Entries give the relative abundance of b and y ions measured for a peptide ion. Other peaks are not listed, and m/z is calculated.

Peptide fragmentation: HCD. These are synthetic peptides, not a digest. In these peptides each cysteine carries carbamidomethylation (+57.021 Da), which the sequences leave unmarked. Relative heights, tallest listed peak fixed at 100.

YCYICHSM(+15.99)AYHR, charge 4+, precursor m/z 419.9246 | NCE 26
156.593 (3) = y2++
175.119 (22) = y1
238.124 (2) = y3++
273.643 (1) = y4++
306.473 (3) = y7+++
312.178 (25) = y2
324.101 (35) = b2
347.160 (1) = y5++
359.817 (5) = y8+++
390.677 (13) = y6++
397.511 (11) = y9+++
451.866 (36) = y10+++
459.206 (33) = y7++
475.241 (15) = y3
487.165 (8) = b3
492.689 (3) = b7++
505.209 (50) = y11+++
539.221 (100) = y8++
546.278 (19) = y4
566.206 (2) = b8++
595.763 (77) = y9++
600.249 (2) = b4
601.725 (1) = b9++
677.295 (18) = y10++
693.314 (6) = y5
780.346 (16) = y6
917.405 (7) = y7

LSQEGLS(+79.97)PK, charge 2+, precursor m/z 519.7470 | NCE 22
147.113 (34) = y1
201.123 (68) = b2
244.166 (21) = y2
329.182 (8) = b3
411.164 (61) = y3
419.689 (100) = y7++
458.225 (27) = b4
463.205 (77) = y8++
524.248 (8) = y4
581.269 (68) = y5
628.330 (11) = b6
710.312 (71) = y6
795.328 (35) = b7
838.371 (34) = y7

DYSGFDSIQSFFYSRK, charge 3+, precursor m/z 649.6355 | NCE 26
279.098 (16) = b2
366.130 (3) = b3
390.246 (2) = y3
531.772 (2) = y8++
553.309 (4) = y4
588.314 (1) = y9++
631.830 (7) = y10++
689.344 (13) = y11++
700.378 (4) = y5
762.878 (9) = y12++
791.388 (31) = y13++
834.904 (100) = y14++
847.446 (4) = y6
934.478 (6) = y7
1062.537 (6) = y8
1175.621 (2) = y9

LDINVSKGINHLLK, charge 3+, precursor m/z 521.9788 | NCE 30
147.113 (41) = y1
229.118 (94) = b2
260.197 (36) = y2
312.695 (2) = y5++
342.202 (24) = b3
373.281 (15) = y3
397.748 (5) = y7++
461.795 (3) = y8++
505.311 (8) = y9++
510.340 (12) = y4
554.846 (5) = y10++
611.867 (100) = y11++
624.383 (29) = y5
668.409 (62) = y12++
725.922 (66) = y13++
737.467 (9) = y6
794.488 (79) = y7

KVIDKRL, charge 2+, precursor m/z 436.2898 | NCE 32
228.171 (9) = b2
288.203 (3) = y2
322.708 (2) = y5++
341.255 (4) = b3
370.742 (4) = b6++
372.242 (10) = y6++
416.298 (90) = y3
456.282 (15) = b4
531.325 (33) = y4
644.409 (100) = y5
743.477 (69) = y6

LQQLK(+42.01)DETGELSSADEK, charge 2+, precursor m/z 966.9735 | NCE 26
147.113 (4) = y1
242.150 (67) = b2
276.155 (19) = y2
370.208 (77) = b3
391.182 (20) = y3
462.219 (6) = y4
483.293 (28) = b4
549.251 (27) = y5
636.284 (51) = y6
653.398 (26) = b5
749.368 (39) = y7
768.425 (7) = b6
846.402 (38) = y15++
878.410 (6) = y8
897.468 (7) = b7
910.431 (13) = y16++
935.432 (56) = y9
998.515 (6) = b8
1036.479 (53) = y10
1165.522 (46) = y11
1184.579 (6) = b10
1280.549 (100) = y12
1297.663 (6) = b11
1450.654 (72) = y13
1563.738 (53) = y14
1691.797 (22) = y15

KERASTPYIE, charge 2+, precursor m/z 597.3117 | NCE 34
148.060 (36) = y1
261.145 (45) = y2
337.185 (4) = b6++
385.711 (42) = b7++
414.246 (2) = b3
424.208 (1) = y3
467.243 (100) = b8++
485.283 (1) = b4
521.261 (9) = y4
523.785 (29) = b9++
572.315 (3) = b5
673.363 (18) = b6
770.416 (2) = b7
933.479 (88) = b8
936.479 (2) = y8
1046.563 (6) = b9
1065.521 (2) = y9

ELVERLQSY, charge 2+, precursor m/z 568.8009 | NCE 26
182.081 (46) = y1
243.134 (42) = b2
269.113 (92) = y2
342.202 (5) = b3
370.719 (1) = b6++
397.172 (6) = y3
434.748 (4) = b7++
447.738 (13) = y7++
471.245 (1) = b4
478.264 (6) = b8++
504.280 (3) = y8++
510.256 (3) = y4
627.346 (8) = b5
666.357 (24) = y5
740.430 (13) = b6
795.400 (72) = y6
868.489 (53) = b7
894.468 (100) = y7
955.521 (14) = b8
1007.552 (3) = y8